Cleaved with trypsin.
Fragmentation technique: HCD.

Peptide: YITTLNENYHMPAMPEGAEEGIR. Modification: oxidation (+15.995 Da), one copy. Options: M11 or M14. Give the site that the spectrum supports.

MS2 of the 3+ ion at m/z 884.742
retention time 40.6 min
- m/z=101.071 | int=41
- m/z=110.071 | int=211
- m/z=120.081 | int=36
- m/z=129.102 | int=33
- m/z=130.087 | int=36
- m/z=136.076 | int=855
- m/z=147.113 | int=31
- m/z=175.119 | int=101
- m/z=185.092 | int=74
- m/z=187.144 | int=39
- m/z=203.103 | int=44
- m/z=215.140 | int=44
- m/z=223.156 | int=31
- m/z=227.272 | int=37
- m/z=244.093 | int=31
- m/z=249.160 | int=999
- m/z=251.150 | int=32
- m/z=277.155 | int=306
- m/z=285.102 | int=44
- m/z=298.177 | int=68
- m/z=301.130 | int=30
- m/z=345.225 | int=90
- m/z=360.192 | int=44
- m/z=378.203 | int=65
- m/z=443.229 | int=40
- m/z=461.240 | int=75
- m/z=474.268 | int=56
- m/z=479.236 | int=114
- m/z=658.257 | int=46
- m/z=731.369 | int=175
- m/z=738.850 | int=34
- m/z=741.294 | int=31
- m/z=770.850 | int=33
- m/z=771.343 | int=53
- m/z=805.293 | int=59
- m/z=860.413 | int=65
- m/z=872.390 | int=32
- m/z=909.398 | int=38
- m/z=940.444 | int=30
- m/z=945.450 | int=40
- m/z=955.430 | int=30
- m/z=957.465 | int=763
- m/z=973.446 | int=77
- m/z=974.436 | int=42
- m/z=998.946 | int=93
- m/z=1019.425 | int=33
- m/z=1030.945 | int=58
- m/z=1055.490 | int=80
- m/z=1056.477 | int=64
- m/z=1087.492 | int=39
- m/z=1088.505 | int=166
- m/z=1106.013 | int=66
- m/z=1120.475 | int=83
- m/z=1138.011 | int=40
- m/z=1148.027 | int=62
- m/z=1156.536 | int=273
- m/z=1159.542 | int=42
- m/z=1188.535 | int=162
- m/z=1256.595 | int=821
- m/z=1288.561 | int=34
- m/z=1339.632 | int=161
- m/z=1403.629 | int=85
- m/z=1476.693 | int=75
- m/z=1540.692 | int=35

The answer is M11, corresponding to YITTLNENYHM(+15.99)PAMPEGAEEGIR. Localization to M11 is in line with y10 at 1088.505, y11 at 1159.542 and y12 at 1256.595; localization to M14 is not.

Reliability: 99%
Peak labels:
  175.119 y1
  345.225 y3
  474.268 y4
  731.369 y7
  860.413 y8
  957.465 y9
  479.236 y9 2+
  1088.505 y10
  1159.542 y11
  1256.595 y12
  1403.629 y13
  1540.692 y14
  770.850 y14 2+
  909.398 y16 2+
  1030.945 y18 2+
  1087.492 y19 2+
  1138.011 y20 2+
  1188.535 y21 2+
  277.155 b2
  378.203 b3
  940.444 y9-NH3
  1339.632 y13-CH4SO
  1476.693 y14-CH4SO
  738.850 y14-CH4SO 2+
  998.946 y18-CH4SO 2+
  1055.490 y19-CH4SO 2+
  1106.013 y20-CH4SO 2+
  1156.536 y21-CH4SO 2+
  360.192 b3-H2O
  461.240 b4-H2O
  249.160 a2
  185.092 int. TT-H2O
  187.144 int. IT-CO
  203.103 int. TT
  215.140 int. IT
  244.093 int. NE
  285.102 int. HM(+15.99)
  301.130 int. YH
  110.071 imm. H
  136.076 imm. Y